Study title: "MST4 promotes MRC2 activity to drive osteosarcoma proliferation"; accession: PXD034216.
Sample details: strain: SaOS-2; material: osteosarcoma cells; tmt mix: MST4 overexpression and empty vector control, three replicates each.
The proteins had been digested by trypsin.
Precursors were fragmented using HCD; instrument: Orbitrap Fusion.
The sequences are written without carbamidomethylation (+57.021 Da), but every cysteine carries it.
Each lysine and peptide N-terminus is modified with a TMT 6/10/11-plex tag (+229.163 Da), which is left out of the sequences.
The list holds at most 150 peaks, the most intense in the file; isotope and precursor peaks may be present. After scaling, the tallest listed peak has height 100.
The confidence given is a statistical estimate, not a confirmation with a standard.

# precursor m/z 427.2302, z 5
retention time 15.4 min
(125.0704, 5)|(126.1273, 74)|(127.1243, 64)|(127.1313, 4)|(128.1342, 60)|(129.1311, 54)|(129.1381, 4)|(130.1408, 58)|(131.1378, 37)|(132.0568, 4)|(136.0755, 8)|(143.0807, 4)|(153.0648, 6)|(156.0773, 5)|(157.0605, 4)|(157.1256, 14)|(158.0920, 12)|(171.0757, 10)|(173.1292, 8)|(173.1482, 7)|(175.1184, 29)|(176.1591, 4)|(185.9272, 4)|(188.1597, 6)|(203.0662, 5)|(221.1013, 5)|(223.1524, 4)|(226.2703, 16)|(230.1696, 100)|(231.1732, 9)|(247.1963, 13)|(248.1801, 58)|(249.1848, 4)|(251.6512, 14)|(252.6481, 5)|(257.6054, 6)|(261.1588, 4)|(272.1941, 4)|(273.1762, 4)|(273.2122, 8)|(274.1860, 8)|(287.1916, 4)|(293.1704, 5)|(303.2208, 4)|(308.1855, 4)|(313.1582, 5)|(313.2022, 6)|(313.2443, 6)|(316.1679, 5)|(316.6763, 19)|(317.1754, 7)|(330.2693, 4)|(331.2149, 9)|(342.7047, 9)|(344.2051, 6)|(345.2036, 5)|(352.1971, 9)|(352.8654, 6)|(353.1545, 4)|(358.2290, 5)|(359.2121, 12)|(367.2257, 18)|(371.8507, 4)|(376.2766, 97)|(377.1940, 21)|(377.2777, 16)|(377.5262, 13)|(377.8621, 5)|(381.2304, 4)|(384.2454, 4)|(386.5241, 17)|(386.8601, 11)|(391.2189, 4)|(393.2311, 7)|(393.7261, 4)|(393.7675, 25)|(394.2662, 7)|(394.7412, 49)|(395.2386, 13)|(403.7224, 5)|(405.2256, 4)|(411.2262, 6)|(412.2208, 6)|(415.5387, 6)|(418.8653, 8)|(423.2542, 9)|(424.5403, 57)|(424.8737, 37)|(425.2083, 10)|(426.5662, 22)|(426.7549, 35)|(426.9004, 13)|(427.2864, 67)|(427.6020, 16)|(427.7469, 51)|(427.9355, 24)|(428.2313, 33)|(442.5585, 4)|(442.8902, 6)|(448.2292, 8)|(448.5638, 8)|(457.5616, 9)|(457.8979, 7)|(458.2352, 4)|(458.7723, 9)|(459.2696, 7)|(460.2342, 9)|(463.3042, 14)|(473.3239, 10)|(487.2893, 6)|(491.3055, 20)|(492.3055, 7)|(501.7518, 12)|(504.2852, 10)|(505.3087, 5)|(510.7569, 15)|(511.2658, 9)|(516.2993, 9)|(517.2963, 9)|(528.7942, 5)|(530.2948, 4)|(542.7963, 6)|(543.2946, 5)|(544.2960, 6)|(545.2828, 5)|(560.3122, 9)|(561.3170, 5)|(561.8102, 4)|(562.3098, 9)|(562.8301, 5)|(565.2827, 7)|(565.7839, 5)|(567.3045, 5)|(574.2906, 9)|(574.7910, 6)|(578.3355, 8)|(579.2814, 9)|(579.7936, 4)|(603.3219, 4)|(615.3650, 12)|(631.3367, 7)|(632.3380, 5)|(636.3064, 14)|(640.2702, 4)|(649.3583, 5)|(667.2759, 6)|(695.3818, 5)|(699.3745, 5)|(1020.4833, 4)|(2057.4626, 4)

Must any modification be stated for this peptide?
No, there is none to report.

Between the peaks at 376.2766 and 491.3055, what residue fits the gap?
A residue mass of 115.0269, that of aspartate (D), matches the observed gap of 115.0289.

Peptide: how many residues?
15 residues in total.

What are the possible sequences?
HHQASETHNVIASDK
Estimated probability: 99%

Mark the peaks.
376.2766 is y1 +K | 491.3055 is y2 +D | 578.3355 is y3 +S | 649.3583 is y4 +A | 405.2256 is y9(3+) | 367.2257 is b1 +H | 504.2852 is b2 +H | 252.6481 is b2(2+) | 316.6763 is b3(2+) +Q | 352.1971 is b4(2+) +A | 460.2342 is b6(2+) +SE | 510.7569 is b7(2+) +T | 579.2814 is b8(2+) +H | 386.5241 is b8(3+) | 636.3064 is b9(2+) +N | 424.5403 is b9(3+) | 457.5616 is b10(3+) +V | 501.7518 is b7-18(2+) | 353.1545 is THN internal | 230.1696 is tag ion | 126.1273 is reporter ion | 127.1243 is reporter ion | 127.1313 is reporter ion | 128.1342 is reporter ion | 129.1311 is reporter ion | 129.1381 is reporter ion | 130.1408 is reporter ion | 131.1378 is reporter ion | 231.1732 is tag ion iso1 | 317.1754 is b3(2+) iso1 | 377.2777 is y1 iso1 | 386.8601 is b8(3+) iso1 | 424.8737 is b9(3+) iso1 | 425.2083 is b9(3+) iso2 | 457.8979 is b10(3+) iso1 | 458.2352 is b10(3+) iso2 | 492.3055 is y2 iso1

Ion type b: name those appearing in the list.
b1, b2, b3, b4, b6, b7, b8, b9 and b10.

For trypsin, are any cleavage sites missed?
Zero.